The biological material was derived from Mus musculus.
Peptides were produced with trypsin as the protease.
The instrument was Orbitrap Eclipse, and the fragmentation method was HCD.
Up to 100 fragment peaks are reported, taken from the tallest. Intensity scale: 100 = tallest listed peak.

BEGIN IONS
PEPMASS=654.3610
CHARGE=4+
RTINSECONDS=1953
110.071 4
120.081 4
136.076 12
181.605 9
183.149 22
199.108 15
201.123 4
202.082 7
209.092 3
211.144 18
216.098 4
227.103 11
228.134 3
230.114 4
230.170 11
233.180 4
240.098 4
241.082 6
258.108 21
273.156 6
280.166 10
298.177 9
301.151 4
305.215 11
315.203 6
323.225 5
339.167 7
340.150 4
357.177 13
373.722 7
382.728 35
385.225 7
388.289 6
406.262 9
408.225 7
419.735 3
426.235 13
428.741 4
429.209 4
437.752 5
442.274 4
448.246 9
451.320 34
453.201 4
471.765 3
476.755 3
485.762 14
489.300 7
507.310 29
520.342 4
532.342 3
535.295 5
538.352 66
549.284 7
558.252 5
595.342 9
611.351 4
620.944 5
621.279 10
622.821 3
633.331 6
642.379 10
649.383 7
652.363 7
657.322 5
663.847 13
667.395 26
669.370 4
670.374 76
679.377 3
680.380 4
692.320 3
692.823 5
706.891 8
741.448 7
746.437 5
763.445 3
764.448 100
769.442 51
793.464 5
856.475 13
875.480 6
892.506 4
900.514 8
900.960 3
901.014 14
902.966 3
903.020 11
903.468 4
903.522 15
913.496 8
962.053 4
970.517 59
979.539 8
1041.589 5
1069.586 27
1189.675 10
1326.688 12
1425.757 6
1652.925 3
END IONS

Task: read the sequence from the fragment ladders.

Precursor neutral mass is 2613.415 Da (m/z 654.3610, charge state 4+).

y ladder, read from the C-terminal end, beginning with water plus a proton (19.018):
y1 451.320: +432.302 = K(+304.21)
y2 538.352: +87.032 = S
y3 667.395: +129.043 = E
y4 764.448: +97.053 = P
y5 892.506: +128.058 = Q
y6 979.539: +87.033 = S
y8 1189.675: +210.136 = a gap that fits L/I + P (order open)
Difference between MH+ and the last y ion: 1424.75 = residues not identified by this step

We read the b series from the N-terminus, starting from a proton (1.007):
b1 406.262: +405.255 = T with the terminal +304.21
b2 507.310: +101.048 = T
b3 670.374: +163.064 = Y
b4 769.442: +99.068 = V
b5 856.475: +87.033 = S
b6 913.496: +57.021 = G
b7 970.517: +57.021 = G
b8 1069.586: +99.069 = V
b10 1326.688: +257.102 = a gap that fits A + W, or C(+57.02) + P, or E + Q (order open)
b11 1425.757: +99.069 = V

These steps get as far as (+304.21)-TTYVSGGV[257.102 Da]V[210.136 Da]SQPESK(+304.21), leaving the gaps open.

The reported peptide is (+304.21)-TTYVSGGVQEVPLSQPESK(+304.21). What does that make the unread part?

257.102 Da is QE, whose residues add up to 257.101.
210.136 Da is PL, whose residues add up to 210.137.
Calculated mass 2613.415 Da; observed 2613.415 Da.

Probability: 99%
Fragment ions: 451.32 is y1 +K(+304.21) | 538.35 is y2 +S | 667.40 is y3 +E | 764.45 is y4 +P | 382.73 is y4^2+ | 892.51 is y5 +Q | 979.54 is y6 +S | 1189.68 is y8 +PL | 595.34 is y8^2+ | 406.26 is b1 +(+304.21)-T | 507.31 is b2 +T | 670.37 is b3 +Y | 769.44 is b4 +V | 856.48 is b5 +S | 913.50 is b6 +G | 970.52 is b7 +G | 1069.59 is b8 +V | 1326.69 is b10 +QE | 1425.76 is b11 +V | 520.34 is y2-H2O | 649.38 is y3-H2O | 746.44 is y4-H2O | 373.72 is y4-H2O^2+ | 875.48 is y5-NH3 | 437.75 is y5-H2O^2+ | 489.30 is b2-H2O | 652.36 is b3-H2O | 642.38 is a3 | 741.45 is a4 | 1041.59 is a8 | 183.15 is internal-PL-CO | 199.11 is internal-PE-CO | 201.12 is internal-LS | 202.08 is internal-SGG | 209.09 is internal-PE-H2O | 211.14 is internal-PL | 216.10 is internal-SQ | 227.10 is internal-PE | 228.13 is internal-VQ | 230.11 is internal-QE-CO | 240.10 is internal-QE-H2O | 258.11 is internal-QE | 280.17 is internal-PLS-H2O | 298.18 is internal-PLS | 301.15 is internal-VSGG | 339.17 is internal-VQE-H2O | 357.18 is internal-VQE | 426.24 is internal-PLSQ | 136.08 is immonium Y | 305.22 is tag ion